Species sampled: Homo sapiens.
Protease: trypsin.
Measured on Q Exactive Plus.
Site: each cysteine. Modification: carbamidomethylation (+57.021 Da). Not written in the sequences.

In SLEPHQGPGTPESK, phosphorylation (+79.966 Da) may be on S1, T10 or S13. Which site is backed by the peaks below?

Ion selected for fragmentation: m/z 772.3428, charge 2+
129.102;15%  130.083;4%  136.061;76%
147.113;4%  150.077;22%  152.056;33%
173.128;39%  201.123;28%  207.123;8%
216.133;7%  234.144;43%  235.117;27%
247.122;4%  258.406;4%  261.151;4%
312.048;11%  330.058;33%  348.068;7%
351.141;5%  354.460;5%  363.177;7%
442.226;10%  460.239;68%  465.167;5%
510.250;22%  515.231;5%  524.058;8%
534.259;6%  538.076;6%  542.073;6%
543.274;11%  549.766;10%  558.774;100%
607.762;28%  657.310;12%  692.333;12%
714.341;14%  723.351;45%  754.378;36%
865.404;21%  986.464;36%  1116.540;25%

The site is T10: SLEPHQGPGT[Phospho]PESK. Localization to T10 is in line with y2 at 234.144 and y4 at 460.239; localization to S13 is not. Agreement with b2 at 201.123, y11²⁺ at 607.762 and b6 at 692.333 is found for T10 but not for S1.

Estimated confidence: 0.99
Peak labels: 129.102: y1-H2O; 147.113: y1; 173.128: a2; 201.123: b2; 207.123: int. PH-CO; 216.133: y2-H2O; 234.144: y2; 235.117: int. PH; 363.177: int. PHQ; 442.226: y4-H2O; 460.239: y4; 510.250: y10-H3PO4²⁺; 543.274: y5-H3PO4; 558.774: y11-H3PO4²⁺; 607.762: y11²⁺; 692.333: b6; 723.351: parent-H3PO4²⁺; 986.464: b10-H3PO4; 1116.540: y11-H3PO4